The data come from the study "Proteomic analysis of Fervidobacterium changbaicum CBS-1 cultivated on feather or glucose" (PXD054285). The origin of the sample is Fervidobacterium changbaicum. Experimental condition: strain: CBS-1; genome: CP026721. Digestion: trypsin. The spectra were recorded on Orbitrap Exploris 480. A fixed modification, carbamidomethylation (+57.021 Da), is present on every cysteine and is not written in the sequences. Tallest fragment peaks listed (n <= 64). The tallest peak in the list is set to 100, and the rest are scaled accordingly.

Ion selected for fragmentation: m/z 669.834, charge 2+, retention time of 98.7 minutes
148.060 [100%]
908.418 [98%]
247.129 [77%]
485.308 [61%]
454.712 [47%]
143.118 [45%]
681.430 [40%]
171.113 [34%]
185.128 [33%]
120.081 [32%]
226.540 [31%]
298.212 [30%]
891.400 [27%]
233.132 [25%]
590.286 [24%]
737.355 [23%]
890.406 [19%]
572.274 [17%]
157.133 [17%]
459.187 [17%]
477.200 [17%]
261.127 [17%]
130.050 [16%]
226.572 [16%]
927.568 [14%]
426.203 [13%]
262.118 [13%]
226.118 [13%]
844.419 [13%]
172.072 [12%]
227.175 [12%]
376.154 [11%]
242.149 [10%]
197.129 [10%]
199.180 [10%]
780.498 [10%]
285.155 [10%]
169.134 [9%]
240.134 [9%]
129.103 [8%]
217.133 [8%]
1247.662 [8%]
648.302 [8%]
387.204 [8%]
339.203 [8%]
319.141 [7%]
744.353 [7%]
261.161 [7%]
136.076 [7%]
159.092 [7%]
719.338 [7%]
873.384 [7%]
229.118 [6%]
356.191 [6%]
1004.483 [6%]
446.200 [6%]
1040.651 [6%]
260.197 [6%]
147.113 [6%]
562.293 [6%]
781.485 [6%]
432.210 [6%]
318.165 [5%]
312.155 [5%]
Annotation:
y1 +E	148.060
y2 +V	247.129
y3 +A	318.165
b2 +M(ox)I	261.127
b3 +D	376.154
b4 +T	477.200
b5 +L	590.286
b6 +F	737.355
b8 +NG	908.418
y1-H2O	130.050
y2-H2O	229.118
b2-CH4SO	197.129
b3-CH4SO	312.155
b4-H2O	459.187
b5-H2O	572.274
b6-H2O	719.338
b8-CH4SO	844.419
b8-H2O	890.406
b9-NH3	1004.483
a2	233.132
a5	562.293
int. GL-CO	143.118
int. LA-CO	157.133
int. GL	171.113
int. NG	172.072
int. LA	185.128
int. GLA	242.149
int. LF	261.161
int. FN	262.118
int. NGL	285.155
int. FNG	319.141
int. NGLA	356.191
F immonium	120.081
Putative peptide: M(ox)IDTLFNGLAVE
Estimated confidence: 0.99
Competing matches: nothing close
Modifications: oxidation on M1; Matched intensity: 62%; Cleavages seen: 9 of 11; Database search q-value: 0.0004; Measured neutral mass: 1337.653 Da; Order not fixed by the main ion series: M1-I2, N7-G8